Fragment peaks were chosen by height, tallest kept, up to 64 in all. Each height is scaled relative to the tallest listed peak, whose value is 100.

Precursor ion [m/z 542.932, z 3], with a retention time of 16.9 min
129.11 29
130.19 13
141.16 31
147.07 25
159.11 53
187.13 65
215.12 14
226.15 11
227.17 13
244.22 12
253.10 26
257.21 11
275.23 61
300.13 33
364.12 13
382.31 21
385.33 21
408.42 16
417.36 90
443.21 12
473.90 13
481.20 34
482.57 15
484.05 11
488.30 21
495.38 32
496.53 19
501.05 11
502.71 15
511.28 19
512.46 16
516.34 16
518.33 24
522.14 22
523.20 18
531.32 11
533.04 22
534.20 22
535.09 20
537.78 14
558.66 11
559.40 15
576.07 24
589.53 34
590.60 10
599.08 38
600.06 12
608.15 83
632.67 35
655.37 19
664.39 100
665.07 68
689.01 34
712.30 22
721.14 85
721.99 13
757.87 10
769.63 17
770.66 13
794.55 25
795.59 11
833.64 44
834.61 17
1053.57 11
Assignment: GEILEHDPM[+15.9949]AQDKK (99%)
Modified residues: oxidation on M9
Theoretical neutral mass: 1625.7719 Da
Matched intensity: 50%
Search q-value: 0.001
Measured neutral mass: 1625.774 Da
Assignments:
129.11  y1-H2O
147.07  y1
159.11  a2
187.13  b2
257.21  y2-H2O
275.23  y2
300.13  b3
385.33  a4
417.36  y7 2+
481.20  y12 3+
518.33  y4
589.53  y5
590.60  y5 13C
608.15  y10 2+
664.39  y11 2+
721.14  y12 2+
794.55  b7
795.59  b7 13C
833.64  y7
834.61  y7 13C

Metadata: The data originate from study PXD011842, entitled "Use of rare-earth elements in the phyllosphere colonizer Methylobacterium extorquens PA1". Source organism: Methylorubrum extorquens PA1. The peptides result from digestion with trypsin. Fragment spectra were generated by HCD and measured on Orbitrap Fusion. MS2 resolution: low (0.5 m/z tolerance).